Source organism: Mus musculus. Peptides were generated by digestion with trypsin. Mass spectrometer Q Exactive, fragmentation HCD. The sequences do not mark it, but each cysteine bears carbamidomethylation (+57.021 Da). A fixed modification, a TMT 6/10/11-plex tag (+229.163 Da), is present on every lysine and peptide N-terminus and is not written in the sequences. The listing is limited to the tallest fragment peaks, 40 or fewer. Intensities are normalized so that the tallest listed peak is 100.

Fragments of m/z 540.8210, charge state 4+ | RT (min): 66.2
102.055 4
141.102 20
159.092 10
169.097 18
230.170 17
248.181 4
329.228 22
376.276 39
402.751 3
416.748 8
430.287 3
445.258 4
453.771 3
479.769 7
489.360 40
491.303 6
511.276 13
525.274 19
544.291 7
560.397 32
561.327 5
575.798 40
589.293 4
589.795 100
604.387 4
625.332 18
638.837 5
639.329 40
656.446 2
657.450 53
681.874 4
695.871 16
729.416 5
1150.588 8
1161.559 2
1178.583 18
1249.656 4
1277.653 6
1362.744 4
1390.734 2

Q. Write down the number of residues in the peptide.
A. It has 15 residues.

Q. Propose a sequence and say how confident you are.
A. RFGLEGCEVLIPALK 0.99

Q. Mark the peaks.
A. Imm-E = 102.06 | internal-PA-CO = 141.10 | internal-PA = 169.10 | whole tag = 230.17 | y4^2+ = 329.23 | y1 = 376.28 | b5^2+ = 416.75 | b6^2+ = 445.26 | y2 = 489.36 | b7^2+ = 525.27 | y3 = 560.40 | b8^2+ = 589.80 | b9^2+ = 639.33 | y4 = 657.45 | b10^2+ = 695.87 | y11^2+ = 729.42 | a8 = 1150.59 | b8-NH3 = 1161.56 | b8 = 1178.58 | a9 = 1249.66 | b9 = 1277.65 | a10 = 1362.74 | b10 = 1390.73

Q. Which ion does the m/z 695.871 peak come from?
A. The peak at m/z 695.871 belongs to b10^2+, i.e. the first 10 residues (RFGLEGCEVL), charge 2+.

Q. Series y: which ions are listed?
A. y1, y2, y3, y4 and y11.